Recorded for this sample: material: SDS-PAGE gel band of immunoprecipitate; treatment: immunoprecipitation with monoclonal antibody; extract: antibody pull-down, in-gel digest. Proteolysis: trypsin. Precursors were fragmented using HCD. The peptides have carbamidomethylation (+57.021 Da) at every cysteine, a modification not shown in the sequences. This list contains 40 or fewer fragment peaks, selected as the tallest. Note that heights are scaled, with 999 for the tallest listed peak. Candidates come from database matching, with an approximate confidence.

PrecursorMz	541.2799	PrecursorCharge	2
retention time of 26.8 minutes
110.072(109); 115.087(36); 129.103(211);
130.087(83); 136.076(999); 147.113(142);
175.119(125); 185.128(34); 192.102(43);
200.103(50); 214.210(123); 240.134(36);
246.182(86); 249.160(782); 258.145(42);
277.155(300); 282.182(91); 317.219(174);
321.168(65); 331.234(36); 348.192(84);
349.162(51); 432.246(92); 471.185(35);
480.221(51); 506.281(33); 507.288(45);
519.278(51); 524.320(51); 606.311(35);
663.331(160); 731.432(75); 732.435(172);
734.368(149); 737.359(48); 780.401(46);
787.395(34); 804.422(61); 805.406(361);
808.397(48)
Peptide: YLAAGSSN(deam)AVK
Probability correct: 0.99
Runners-up: none
Mods: deamidation on N8
Calculated monoisotopic mass: 1080.5451 Da
Precursor mass error: +0.1 ppm
Order not shown by the fragments: Y1-L2
Fragment assignments: {"136.076": "imm(Y)", "249.160": "a2", "805.406": "y9", "277.155": "b2", "129.103": "y1-H2O", "317.219": "y3", "663.331": "y7", "734.368": "y8", "147.113": "y1", "432.246": "y4", "246.182": "y2", "348.192": "b3", "130.087": "y1-NH3", "519.278": "y5", "200.103": "AAG internal", "606.311": "y6", "185.128": "LA internal", "787.395": "y9-H2O"}